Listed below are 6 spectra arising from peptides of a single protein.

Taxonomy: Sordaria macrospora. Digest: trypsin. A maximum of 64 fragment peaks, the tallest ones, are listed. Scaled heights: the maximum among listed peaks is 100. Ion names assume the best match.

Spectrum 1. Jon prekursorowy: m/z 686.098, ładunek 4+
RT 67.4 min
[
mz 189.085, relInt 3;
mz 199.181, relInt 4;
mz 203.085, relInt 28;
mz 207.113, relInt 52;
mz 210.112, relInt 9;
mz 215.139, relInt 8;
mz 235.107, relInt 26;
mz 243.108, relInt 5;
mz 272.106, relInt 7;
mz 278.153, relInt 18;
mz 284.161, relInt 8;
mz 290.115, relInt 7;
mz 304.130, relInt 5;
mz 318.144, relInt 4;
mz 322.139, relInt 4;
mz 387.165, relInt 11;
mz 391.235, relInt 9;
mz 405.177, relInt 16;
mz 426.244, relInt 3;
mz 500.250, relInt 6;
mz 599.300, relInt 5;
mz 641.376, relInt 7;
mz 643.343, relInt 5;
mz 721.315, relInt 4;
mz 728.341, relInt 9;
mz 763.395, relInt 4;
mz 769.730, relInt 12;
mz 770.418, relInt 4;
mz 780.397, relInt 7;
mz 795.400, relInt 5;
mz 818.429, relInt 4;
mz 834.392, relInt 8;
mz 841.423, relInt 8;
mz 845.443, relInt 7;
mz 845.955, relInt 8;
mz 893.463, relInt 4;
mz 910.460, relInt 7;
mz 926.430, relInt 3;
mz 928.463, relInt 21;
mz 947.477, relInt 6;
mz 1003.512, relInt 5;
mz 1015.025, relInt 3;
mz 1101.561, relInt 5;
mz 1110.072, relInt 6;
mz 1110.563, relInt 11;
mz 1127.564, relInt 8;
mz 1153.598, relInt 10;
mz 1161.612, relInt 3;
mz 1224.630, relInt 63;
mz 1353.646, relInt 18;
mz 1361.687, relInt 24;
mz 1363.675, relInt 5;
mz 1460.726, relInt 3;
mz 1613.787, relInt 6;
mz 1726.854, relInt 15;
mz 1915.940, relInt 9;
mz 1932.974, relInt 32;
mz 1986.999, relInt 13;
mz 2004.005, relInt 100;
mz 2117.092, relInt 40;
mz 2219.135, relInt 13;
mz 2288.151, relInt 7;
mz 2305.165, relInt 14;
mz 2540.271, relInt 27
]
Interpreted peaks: internal ST (189.085), b2 (203.085), internal SF-CO (207.113), internal TI (215.139), internal SF (235.107), b3-H2O (272.106), y2 (278.153), b3 (290.115), internal SFS-H2O (304.130), internal SFS (322.139), y3 (391.235), y5 (641.376), internal PDEIEH (721.315), y6 (770.418), y14 2+ (845.443), y9 (1127.564), y10 (1224.630), y11 (1361.687), y12 (1460.726), y16-NH3 (1915.940), y16 (1932.974), y17-NH3 (1986.999), y17 (2004.005), y18 (2117.092), y20-NH3 (2288.151), y20 (2305.165)
Best candidate: AMSFSTIANETKVHPDEIEHLIMK
Assignment confidence: confident, 99%
Other possibilities: none

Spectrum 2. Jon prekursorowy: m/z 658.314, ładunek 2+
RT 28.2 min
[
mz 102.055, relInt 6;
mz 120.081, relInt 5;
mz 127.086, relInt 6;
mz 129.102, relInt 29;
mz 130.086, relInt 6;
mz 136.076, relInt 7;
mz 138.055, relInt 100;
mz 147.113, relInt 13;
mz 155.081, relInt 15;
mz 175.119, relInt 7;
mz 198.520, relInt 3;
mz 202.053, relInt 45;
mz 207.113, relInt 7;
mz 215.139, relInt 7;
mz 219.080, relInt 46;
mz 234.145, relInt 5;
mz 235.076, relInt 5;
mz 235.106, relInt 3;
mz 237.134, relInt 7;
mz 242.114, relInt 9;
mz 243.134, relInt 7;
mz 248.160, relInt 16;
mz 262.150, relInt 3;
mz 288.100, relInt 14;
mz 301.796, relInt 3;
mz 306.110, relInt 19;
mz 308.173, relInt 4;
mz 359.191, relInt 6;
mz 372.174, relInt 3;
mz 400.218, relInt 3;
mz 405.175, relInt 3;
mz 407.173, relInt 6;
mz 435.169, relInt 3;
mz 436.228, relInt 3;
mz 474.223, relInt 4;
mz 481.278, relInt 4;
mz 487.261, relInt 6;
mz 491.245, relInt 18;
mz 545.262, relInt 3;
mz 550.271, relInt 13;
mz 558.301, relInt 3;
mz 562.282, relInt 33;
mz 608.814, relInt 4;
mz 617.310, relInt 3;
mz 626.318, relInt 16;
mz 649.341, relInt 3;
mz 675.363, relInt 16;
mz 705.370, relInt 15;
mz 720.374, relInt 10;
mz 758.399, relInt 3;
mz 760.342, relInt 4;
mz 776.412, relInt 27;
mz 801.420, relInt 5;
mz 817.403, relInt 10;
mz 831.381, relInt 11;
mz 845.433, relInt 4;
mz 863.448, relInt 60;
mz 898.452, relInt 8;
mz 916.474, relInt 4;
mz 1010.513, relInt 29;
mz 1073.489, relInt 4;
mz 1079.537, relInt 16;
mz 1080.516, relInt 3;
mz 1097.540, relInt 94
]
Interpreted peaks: immonium E (102.055), immonium F (120.081), y1-H2O (129.102), y1-NH3 (130.086), y1 (147.113), b2-CH4SO (155.081), internal SF-CO (207.113), internal TI (215.139), b2 (219.080), internal M(ox)S (235.076), internal SF (235.106), b3-CH4SO (242.114), y2 (248.160), b3-H2O (288.100), b3 (306.110), y3-H2O (359.191), internal TIAN (400.218), b4-H2O (435.169), y4-NH3 (474.223), y4 (491.245), y5 (562.282), y6 (675.363), y7-H2O (758.399), y7 (776.412), y8-H2O (845.433), y8 (863.448), y9 (1010.513), y10-H2O (1079.537), y10-NH3 (1080.516), y10 (1097.540)
Best candidate: AM(ox)SFSTIANETK
Assignment confidence: confident, 99%
Other possibilities: none

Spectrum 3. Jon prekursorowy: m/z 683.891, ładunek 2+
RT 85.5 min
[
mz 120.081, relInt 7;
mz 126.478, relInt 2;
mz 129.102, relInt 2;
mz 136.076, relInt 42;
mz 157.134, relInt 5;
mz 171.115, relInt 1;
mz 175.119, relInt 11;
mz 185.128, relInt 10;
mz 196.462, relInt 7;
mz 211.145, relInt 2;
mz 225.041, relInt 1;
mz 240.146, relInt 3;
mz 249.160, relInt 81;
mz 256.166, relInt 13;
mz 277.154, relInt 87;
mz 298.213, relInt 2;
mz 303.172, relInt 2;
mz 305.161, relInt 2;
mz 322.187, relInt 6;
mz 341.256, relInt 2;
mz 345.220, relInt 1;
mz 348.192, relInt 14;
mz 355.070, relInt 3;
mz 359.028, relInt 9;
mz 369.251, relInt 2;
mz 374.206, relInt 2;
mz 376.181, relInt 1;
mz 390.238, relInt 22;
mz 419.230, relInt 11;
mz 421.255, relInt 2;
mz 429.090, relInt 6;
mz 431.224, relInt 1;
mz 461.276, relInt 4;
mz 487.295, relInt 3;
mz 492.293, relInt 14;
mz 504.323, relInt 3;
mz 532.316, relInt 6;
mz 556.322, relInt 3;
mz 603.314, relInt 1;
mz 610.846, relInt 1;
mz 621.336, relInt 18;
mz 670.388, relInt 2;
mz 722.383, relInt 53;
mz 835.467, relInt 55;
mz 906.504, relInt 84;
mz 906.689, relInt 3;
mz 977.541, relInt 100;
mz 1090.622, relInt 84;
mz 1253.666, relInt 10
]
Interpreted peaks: immonium F (120.081), immonium Y (136.076), internal LA-CO (157.134), internal AV (171.115), y1 (175.119), internal LA (185.128), a2 (249.160), internal LAA (256.166), b2 (277.154), y2-NH3 (305.161), y2 (322.187), internal YLA (348.192), internal LAAL (369.251), b3 (390.238), internal YLAA (419.230), y3 (421.255), b4 (461.276), y4 (492.293), b5 (532.316), y5 (621.336), y6 (722.383), y7 (835.467), y8 (906.504), y9 (977.541), y10 (1090.622)
Best candidate: IYLAALTEAVFR
Assignment confidence: confident, 99%
Other possibilities: none

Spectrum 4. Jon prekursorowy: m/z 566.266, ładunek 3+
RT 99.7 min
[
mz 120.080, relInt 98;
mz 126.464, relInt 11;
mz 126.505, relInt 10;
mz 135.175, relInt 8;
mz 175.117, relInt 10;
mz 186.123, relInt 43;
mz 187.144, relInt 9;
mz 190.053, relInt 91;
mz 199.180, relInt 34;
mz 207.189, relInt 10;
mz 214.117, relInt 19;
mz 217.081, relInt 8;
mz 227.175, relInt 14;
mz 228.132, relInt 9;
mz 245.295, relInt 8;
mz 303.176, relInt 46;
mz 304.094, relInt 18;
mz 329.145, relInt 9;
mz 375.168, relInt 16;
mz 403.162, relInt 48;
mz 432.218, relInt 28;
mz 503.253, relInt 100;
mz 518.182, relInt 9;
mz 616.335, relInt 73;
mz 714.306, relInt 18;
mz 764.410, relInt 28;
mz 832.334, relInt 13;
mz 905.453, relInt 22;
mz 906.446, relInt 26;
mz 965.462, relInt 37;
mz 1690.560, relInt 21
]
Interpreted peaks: immonium F (120.080), y1 (175.117), internal NV-CO (186.123), b1 (190.053), internal NV (214.117), internal DT (217.081), y2 (303.176), b2 (304.094), internal NVD (329.145), a3 (375.168), b3 (403.162), y3 (432.218), y4 (503.253), b4 (518.182), y5 (616.335), b6-H2O (714.306), y8 (965.462)
Best candidate: (ac)-M(ox)NVDTISDFLAEQR
Assignment confidence: confident, 99%
Other possibilities: none

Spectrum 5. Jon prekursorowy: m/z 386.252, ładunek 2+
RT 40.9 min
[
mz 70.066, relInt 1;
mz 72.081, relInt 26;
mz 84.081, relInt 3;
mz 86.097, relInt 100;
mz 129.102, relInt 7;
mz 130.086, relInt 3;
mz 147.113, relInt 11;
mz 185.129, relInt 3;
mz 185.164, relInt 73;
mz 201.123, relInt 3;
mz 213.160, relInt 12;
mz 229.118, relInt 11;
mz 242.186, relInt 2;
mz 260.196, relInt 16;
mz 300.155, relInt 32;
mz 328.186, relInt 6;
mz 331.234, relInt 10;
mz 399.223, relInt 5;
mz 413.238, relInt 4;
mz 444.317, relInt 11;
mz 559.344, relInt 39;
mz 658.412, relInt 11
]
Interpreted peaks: immonium V (72.081), immonium K-NH3 (84.081), immonium L/I (86.097), y1-H2O (129.102), y1-NH3 (130.086), y1 (147.113), internal LA (185.129), a2 (185.164), internal DL-CO (201.123), b2 (213.160), internal DL (229.118), y2-H2O (242.186), y2 (260.196), internal DLA (300.155), b3 (328.186), y3 (331.234), internal VDLA (399.223), internal DLAL (413.238), y4 (444.317), y5 (559.344), y6 (658.412)
Best candidate: LVDLALK
Assignment confidence: confident, 99%
Other possibilities: none

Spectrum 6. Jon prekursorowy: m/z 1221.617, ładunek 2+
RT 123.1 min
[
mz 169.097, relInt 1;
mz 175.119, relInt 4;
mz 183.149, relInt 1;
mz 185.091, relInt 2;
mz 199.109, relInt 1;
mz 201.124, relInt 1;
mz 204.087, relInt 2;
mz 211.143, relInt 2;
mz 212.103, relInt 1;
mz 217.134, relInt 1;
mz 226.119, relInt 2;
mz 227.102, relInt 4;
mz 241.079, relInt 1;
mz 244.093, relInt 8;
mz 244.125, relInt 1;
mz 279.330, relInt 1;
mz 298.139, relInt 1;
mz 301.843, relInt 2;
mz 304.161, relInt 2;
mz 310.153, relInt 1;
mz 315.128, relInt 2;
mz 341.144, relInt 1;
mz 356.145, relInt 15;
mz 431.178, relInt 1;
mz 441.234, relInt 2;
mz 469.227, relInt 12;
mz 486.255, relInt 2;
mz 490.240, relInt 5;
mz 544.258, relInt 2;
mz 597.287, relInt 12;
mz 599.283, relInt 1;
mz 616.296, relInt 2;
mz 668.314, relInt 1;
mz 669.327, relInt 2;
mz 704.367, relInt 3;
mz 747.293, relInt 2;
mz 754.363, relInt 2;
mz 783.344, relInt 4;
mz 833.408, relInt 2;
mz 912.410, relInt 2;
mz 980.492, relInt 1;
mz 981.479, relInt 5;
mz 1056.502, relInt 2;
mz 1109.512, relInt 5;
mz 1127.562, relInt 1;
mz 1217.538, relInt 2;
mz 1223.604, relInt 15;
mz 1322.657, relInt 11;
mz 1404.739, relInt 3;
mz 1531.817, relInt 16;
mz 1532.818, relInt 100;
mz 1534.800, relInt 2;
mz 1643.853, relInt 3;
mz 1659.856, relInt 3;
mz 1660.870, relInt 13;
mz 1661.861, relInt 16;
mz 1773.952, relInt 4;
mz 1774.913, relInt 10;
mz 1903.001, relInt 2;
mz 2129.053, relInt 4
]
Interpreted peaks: y1 (175.119), b2 (244.093), y2 (304.161), b3 (315.128), y3 (490.240), y5 (704.367), b7 (783.344), y6 (833.408), y7 (980.492), y8 (1109.512), y12 (1531.817), y13 (1659.856)
Best candidate: DQAPEELQPLVLEFETLWER
Assignment confidence: confident, 99%
Other possibilities: none

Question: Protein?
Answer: PCI domain-containing protein (SMACR_03510, A0A8S8ZHX5).

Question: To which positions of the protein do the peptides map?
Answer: MNVDTISDFLAEQR (1-14), DQAPEELQPLVLEFETLWER (15-34), LVDLALK (77-83), IYLAALTEAVFR (277-288), AMSFSTIANETK (295-306), AMSFSTIANETKVHPDEIEHLIMK (295-318).

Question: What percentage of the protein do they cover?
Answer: 77 of 381 residues; coverage 20%.